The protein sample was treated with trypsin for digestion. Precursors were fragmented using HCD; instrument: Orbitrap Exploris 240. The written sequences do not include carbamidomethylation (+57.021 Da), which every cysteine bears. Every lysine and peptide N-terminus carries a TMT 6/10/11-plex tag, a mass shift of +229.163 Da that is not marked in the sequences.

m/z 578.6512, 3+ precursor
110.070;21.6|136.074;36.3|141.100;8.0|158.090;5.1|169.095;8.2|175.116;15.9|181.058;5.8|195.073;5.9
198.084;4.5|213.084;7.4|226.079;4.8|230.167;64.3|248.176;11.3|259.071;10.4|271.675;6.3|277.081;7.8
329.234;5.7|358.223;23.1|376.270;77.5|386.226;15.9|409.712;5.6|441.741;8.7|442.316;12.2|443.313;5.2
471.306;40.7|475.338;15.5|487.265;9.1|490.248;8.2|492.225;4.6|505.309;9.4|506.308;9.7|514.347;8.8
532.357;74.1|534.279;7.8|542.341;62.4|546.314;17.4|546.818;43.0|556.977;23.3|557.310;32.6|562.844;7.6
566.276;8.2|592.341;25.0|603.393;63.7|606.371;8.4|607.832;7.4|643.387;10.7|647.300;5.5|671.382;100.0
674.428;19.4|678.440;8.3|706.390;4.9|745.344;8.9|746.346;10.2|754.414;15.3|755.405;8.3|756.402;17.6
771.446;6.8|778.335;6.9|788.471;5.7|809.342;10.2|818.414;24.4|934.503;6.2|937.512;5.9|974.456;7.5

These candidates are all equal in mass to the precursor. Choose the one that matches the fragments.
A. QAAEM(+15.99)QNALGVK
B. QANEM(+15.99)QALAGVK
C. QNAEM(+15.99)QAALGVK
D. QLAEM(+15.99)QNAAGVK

The answer is D. The counts of b and y ions that match are 4 for A, 5 for B, 4 for C and 11 for D.

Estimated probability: 99%
Fragment ions: whole tag 230.167; internal EM(+15.99)-H2O 259.071; internal EM(+15.99) 277.081; b1 358.223; y1 376.270; y6-NH3²⁺ 386.226; a2 443.313; b2 471.306; y2 475.338; a3 514.347; y3 532.357; b3 542.341; y4 603.393; a4 643.387; b4 671.382; y5 674.428; b5-CH4SO 754.414; y6-NH3 771.446; y6 788.471; b5 818.414